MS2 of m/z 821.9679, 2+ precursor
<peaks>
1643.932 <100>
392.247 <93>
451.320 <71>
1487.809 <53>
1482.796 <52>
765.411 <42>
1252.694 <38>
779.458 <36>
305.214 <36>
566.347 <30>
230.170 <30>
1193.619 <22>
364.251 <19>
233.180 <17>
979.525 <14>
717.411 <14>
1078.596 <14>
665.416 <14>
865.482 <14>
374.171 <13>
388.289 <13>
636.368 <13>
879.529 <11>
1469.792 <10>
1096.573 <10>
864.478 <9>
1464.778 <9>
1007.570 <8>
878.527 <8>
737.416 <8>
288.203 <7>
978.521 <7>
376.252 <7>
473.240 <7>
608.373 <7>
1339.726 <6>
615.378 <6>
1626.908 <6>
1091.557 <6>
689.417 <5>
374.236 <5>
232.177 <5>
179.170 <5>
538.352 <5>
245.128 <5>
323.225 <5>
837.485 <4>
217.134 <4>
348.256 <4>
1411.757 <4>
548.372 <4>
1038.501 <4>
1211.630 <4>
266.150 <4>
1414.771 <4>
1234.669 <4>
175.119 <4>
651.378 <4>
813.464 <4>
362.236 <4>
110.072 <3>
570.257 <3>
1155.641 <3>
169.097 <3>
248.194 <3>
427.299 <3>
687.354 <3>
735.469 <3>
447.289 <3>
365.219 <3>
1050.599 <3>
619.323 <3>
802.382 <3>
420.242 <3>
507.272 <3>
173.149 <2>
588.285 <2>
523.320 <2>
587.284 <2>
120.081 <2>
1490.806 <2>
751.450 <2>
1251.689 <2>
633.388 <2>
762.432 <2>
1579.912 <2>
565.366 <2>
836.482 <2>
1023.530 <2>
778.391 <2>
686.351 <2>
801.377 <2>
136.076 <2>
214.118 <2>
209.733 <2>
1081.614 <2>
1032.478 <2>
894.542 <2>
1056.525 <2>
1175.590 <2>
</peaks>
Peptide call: [TMTpro]-SPFEVNVDK[TMTpro] (high, 99%)
Modifications: a TMTpro tag on the N-terminus and a TMTpro tag on K9; Molecular formula: C62[13C]14H121N13[15N]4O22; Theoretical neutral mass: 1641.9223 Da; Mass error: -0.7 ppm; Matched intensity: 41%; Measured neutral mass: 1641.921 Da; Stretches of unproven order: P2-F3
Explained peaks:
y1	451.320
y2	566.347
y3	665.416
y4	779.458
y5	878.527
y6	1007.570
y8	1251.689
b1	392.247
b3	636.368
b4	765.411
b5	864.478
b6	978.521
y4-NH3	762.432
y8-NH3	1234.669
b8-NH3	1175.590
a1	364.251
a3	608.373
a4	737.416
a5	836.482
int(PFE)	374.171
int(PFEV)	473.240
int(PFEVN)	587.284
int(PFEVNV)	686.351
imm(F)	120.081
whole tag	305.214

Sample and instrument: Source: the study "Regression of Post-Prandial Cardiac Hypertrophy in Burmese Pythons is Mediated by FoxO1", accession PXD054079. The origin of the sample is Python bivittatus. Conditions of this sample: material: heart ventricle tissue; mixed: pooled feeding timepoints (TMT multiplex). The enzyme used for digestion was trypsin. MS instrument: Q Exactive HF-X. Fragments with a clear isotope pattern were recalculated as singly charged ions.